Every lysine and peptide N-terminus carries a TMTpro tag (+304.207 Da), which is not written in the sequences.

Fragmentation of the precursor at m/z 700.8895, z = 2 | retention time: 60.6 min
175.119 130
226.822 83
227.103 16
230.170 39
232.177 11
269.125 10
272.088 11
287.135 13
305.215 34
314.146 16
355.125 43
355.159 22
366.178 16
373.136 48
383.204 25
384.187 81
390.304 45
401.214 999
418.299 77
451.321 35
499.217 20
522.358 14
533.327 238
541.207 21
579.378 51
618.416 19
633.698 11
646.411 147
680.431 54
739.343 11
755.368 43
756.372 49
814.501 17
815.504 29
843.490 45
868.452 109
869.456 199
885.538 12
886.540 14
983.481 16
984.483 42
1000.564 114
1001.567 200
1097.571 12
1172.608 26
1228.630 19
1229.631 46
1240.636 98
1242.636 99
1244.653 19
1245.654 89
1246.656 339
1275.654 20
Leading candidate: IDLPAADPER
How sure: 0.99
Alternatives: n/a
Calculated mass: 1399.7632 Da | Precursor mass error: +0.9 ppm | Explained intensity: 54% | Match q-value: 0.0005 | Residues the ladder does not order: P4-A5, P8-E9
Peak labels:
y1: 175.119
PE internal: 227.103
y2-NH3: 287.135
tag ion: 305.215
PAAD internal: 355.159
y3-H2O: 383.204
y3-NH3: 384.187
a1: 390.304
y3: 401.214
b1: 418.299
y4-NH3: 499.217
b2: 533.327
a3: 618.416
b3: 646.411
y7: 755.368
b5: 814.501
y8: 868.452
b6: 885.538
y9: 983.481
b7: 1000.564

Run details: The peptides come from proteins digested with trypsin. The instrument used was Orbitrap Fusion Lumos.